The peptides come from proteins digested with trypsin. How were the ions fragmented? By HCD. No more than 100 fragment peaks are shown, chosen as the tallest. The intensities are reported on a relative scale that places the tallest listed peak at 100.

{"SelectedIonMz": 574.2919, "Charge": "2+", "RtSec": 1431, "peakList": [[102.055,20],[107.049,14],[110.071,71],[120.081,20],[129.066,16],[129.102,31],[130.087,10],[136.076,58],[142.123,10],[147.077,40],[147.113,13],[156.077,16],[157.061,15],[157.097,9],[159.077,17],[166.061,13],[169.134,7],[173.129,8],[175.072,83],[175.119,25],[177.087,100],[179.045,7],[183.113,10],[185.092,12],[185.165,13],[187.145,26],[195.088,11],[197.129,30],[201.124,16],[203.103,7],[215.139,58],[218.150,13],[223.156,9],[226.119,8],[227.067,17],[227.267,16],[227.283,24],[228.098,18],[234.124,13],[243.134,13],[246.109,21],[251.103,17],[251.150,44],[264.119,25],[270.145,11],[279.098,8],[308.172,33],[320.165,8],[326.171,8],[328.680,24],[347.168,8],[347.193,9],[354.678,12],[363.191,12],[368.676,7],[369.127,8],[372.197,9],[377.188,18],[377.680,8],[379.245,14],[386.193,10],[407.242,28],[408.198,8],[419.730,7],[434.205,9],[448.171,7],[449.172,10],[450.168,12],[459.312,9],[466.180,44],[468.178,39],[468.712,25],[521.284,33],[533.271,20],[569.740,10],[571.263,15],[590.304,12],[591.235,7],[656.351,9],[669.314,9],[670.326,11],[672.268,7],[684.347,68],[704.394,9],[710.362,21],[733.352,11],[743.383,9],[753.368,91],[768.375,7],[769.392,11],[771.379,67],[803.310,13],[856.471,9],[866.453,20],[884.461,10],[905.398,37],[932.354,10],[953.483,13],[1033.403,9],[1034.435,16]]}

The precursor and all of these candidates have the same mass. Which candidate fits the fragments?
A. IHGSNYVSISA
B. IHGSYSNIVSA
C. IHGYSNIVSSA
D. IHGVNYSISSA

Option D. Series b and y, matched ions: 6 for A, 5 for B, 7 for C and 10 for D.

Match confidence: high, 99%
Identified fragments:
m/z 177.087: y2
m/z 264.119: y3
m/z 251.150: b2
m/z 308.172: b3
m/z 407.242: b4
m/z 521.284: b5
m/z 684.347: b6
m/z 771.379: b7
m/z 386.193: b7(2+)
m/z 884.461: b8
m/z 159.077: y2-18
m/z 246.109: y3-18
m/z 753.368: b7-18
m/z 377.188: b7-18(2+)
m/z 377.680: b7-17(2+)
m/z 866.453: b8-18
m/z 953.483: b9-18
m/z 223.156: a2
m/z 379.245: a4
m/z 656.351: a6
m/z 743.383: a7
m/z 856.471: a8
m/z 408.198: int HGVN
m/z 434.205: int GVNY
m/z 110.071: immonium H
m/z 136.076: immonium Y